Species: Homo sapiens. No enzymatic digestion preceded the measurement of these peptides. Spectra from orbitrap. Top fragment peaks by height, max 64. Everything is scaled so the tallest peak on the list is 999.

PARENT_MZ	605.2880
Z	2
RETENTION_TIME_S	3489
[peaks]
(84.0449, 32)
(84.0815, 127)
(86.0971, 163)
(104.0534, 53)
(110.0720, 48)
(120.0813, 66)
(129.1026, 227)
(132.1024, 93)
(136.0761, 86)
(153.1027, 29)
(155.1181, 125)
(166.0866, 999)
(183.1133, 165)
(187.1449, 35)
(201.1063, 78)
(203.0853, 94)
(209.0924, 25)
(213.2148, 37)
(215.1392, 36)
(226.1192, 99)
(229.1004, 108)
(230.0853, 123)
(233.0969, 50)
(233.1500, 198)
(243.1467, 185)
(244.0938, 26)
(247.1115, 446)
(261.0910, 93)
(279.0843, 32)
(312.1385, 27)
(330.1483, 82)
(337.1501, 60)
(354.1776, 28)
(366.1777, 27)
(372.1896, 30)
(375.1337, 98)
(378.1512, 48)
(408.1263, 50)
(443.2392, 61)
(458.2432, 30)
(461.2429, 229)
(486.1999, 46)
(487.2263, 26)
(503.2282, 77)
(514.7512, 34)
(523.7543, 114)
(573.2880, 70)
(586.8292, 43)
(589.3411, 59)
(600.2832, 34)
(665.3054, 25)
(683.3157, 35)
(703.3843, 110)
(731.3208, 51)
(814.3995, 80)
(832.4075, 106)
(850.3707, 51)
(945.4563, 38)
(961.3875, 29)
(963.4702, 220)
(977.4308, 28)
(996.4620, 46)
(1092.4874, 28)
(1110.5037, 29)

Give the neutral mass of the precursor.
Neutral mass = 2 × (m/z − 1.00728) = 1208.561 Da.

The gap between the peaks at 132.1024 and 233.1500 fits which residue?
Observed 101.0476, residue mass 101.0477, matched to threonine (T).

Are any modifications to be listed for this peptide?
Yes. On the peptide: oxidation on M2.

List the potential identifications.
{"VM[Oxidation]MENKPMTL": "very high, 99%"}

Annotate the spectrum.
y1 +L at 132.1024, y2 +T at 233.1500, y4 +PM at 461.2429, y5 +K at 589.3411, y6 +N at 703.3843, y8 +ME at 963.4702, y9 +M[Oxidation] at 1110.5037, b2 +VM[Oxidation] at 247.1115, b3 +M at 378.1512, b8 at 977.4308, y2-18 at 215.1392, y4-18 at 443.2392, y8-18 at 945.4563, y9-18 at 1092.4874, b2-64 at 183.1133, b2-18 at 229.1004, b6-18 at 731.3208, prec-64^2 at 573.2880, int(PMT-18) at 312.1385, int(PMT) at 330.1483, int(ENK-18) at 354.1776, int(ENK) at 372.1896, int(MEN) at 375.1337, int(M[Oxidation]ME) at 408.1263, int(KPMT) at 458.2432, int(MENK) at 503.2282, imm(E-18) at 84.0449, imm(K-17) at 84.0815, imm(L/I) at 86.0971, imm(M) at 104.0534

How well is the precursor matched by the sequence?
The calculated m/z comes out at 605.2874, for an error of +0.9 ppm.

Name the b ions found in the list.
b2, b3 and b8.

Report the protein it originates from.
Scavenger receptor class B member 1 (SCARB1, Q8WTV0), residues 146 to 155.